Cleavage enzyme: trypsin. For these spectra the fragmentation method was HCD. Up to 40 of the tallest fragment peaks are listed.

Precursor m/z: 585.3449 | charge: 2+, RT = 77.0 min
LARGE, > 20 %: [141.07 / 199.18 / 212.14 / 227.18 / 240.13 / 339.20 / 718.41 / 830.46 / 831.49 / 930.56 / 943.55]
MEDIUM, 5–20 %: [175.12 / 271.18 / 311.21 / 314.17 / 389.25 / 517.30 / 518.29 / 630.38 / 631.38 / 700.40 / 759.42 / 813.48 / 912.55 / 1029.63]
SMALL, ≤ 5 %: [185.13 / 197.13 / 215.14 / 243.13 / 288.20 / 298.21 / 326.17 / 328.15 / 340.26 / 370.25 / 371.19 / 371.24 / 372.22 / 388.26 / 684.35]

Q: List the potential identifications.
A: [Carbamyl]-PVVLSLETLR
Confidence in the match: probable

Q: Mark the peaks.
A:
240.13  b2+
831.49  y7+
718.41  y6+
930.56  y8+
141.07  b1+
339.20  b3+
212.14  a2+
175.12  y1+
631.38  y5+
389.25  y3+
518.29  y4+
813.48  y7-H2O+
311.21  a3+
1029.63  y9+
271.18  y2-NH3+
912.55  y8-H2O+
700.40  y6-H2O+
372.22  y3-NH3+
288.20  y2+
243.13  int LE
215.14  int TL
197.13  int TL-H2O
371.24  y3-H2O+